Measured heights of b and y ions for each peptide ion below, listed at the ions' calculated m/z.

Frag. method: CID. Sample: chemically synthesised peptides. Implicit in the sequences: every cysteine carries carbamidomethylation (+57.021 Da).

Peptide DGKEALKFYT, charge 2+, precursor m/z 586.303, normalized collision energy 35
283.129 69 y2
301.151 9 b3
371.710 1 y6^2
430.193 31 b4
436.232 16 y7^2
445.243 7 b8^2
500.279 21 y8^2
501.230 32 b5
526.774 100 b9^2
528.790 78 y9^2
558.292 39 y4
614.314 53 b6
671.376 24 y5
742.409 80 b7
871.456 64 y7
889.478 34 b8
1052.541 15 b9

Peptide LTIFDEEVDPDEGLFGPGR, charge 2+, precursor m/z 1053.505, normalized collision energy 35
329.193 2 y3
386.215 15 y4
475.292 1 b4
533.283 15 y5
590.318 4 b5
646.367 3 y6
703.389 16 y7
719.361 3 b6
816.363 20 y15^2
832.431 16 y8
848.404 12 b7
946.439 7 y17^2
947.458 21 y9
996.963 1 y18^2
1044.511 74 y10
1062.499 6 b9
1159.538 100 y11
1258.606 26 y12
1274.579 4 b11
1387.649 12 y13
1403.621 6 b12
1460.643 2 b13
1516.691 6 y14
1573.727 8 b14
1631.718 6 y15
1720.795 10 b15
1777.817 4 b16
1778.787 6 y16

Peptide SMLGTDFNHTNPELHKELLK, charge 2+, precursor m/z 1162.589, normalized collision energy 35
389.185 4 b4
490.233 4 b5
502.324 6 y4
552.743 3 b10^2
605.260 4 b6
609.764 1 b11^2
630.419 5 y5
658.290 5 b12^2
661.377 5 y11^2
729.907 4 y12^2
752.328 6 b7
767.477 6 y6
779.354 10 b14^2
847.883 3 b15^2
860.462 13 y14^2
880.561 12 y7
911.931 13 b16^2
917.976 12 y15^2
968.500 13 y16^2
976.452 15 b17^2
997.010 21 y17^2
1003.430 12 b9
1009.604 8 y8
1032.994 23 b18^2
1053.553 12 y18^2
1089.536 38 b19^2
1104.478 23 b10
1106.657 100 y9
1119.073 8 y19^2
1218.521 26 b11
1220.700 5 y10
1315.574 4 b12
1321.747 13 y11
1444.616 9 b13
1458.806 14 y12
1557.700 10 b14
1572.849 4 y13
1694.759 8 b15
1719.918 5 y14
1822.854 4 b16
1951.897 1 b17
1993.014 3 y17

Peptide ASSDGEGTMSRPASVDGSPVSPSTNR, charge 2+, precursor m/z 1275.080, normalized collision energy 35
574.294 2 y5
661.326 2 y6
857.448 4 y8
944.480 1 y9
1001.501 100 y10
1079.442 4 b11
1080.479 5 b23^2
1095.016 75 y22^2
1116.528 3 y11
1152.530 2 y23^2
1196.046 2 y24^2
1247.532 1 b13
1302.628 2 y13
1470.718 8 y15
1548.659 69 b16
1605.681 1 b17
1692.713 1 b18
1888.834 1 b20

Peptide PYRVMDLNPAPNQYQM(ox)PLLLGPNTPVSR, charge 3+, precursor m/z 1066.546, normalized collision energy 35
417.224 2 b3
458.272 8 y4
470.764 1 y9^2
495.247 3 b8^2
516.293 2 b4
543.774 1 b9^2
559.320 3 y5
579.292 2 b10^2
632.375 6 y12^2
647.333 2 b5
673.363 3 y6
684.840 1 b12^2
705.892 4 y13^2
748.869 3 b13^2
762.360 12 b6
769.922 2 y14^2
770.416 29 y7
827.437 100 y8
830.401 6 b14^2
851.453 2 y15^2
875.444 15 b7
894.430 11 b15^2
915.483 2 y16^2
940.521 43 y9
967.948 32 b16^2
972.504 7 y17^2
989.487 52 b8
1016.474 3 b17^2
1021.030 70 y18^2
1053.605 17 y10
1056.549 2 y19^2
1073.016 6 b18^2
1086.540 2 b9
1105.075 43 y20^2
1129.558 24 b19^2
1157.577 47 b10
1162.097 9 y21^2
1166.689 5 y11
1186.100 45 b20^2
1214.611 19 b21^2
1218.639 7 y22^2
1263.742 48 y12
1276.152 3 y23^2
1320.159 3 b23^2
1368.673 3 b12
1370.683 6 b24^2
1391.207 1 y25^2
1410.777 9 y13
1469.257 3 y26^2
1496.731 3 b13
1538.836 4 y14
1659.795 4 b14
1701.899 4 y15
1787.853 3 b15
1934.889 3 b16

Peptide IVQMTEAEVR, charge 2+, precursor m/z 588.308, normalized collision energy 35
175.119 7 y1
213.160 19 b2
274.187 20 y2
302.158 3 y5^2
341.218 34 b3
352.682 14 y6^2
403.230 19 y3
418.203 2 y7^2
472.259 30 b4
474.267 36 y4
482.232 100 y8^2
531.766 25 y9^2
573.307 28 b5
603.310 35 y5
702.349 14 b6
704.357 53 y6
773.386 17 b7
835.398 56 y7
902.429 16 b8
963.456 64 y8
1001.497 15 b9
1062.525 5 y9

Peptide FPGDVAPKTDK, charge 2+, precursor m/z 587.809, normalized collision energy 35
245.128 9 b2
262.140 5 y2
302.150 4 b3
363.187 11 y3
379.724 3 y7^2
417.177 29 b4
437.237 2 y8^2
457.243 1 b9^2
465.748 14 y9^2
491.282 4 y4
514.275 100 y10^2
514.756 57 b10^2
516.245 20 b5
659.372 40 y6
684.335 1 b7
758.441 30 y7
812.430 7 b8
873.468 8 y8
913.478 5 b9
930.489 40 y9
1027.542 5 y10
1028.505 19 b10

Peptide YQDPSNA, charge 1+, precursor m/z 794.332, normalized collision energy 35
388.183 88 y4
407.156 2 b3
503.210 100 y5
504.209 5 b4
591.241 16 b5
631.268 1 y6
705.284 57 b6

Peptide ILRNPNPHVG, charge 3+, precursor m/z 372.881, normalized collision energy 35
175.108 7 y2
205.113 3 y4^2
227.175 11 b2
249.163 1 b4^2
297.690 6 b5^2
310.661 70 y6^2
312.167 2 y3
354.711 92 b6^2
367.683 13 y7^2
403.238 1 b7^2
409.219 77 y4
445.733 100 y8^2
471.767 21 b8^2
497.319 42 b4
502.275 85 y9^2
523.262 2 y5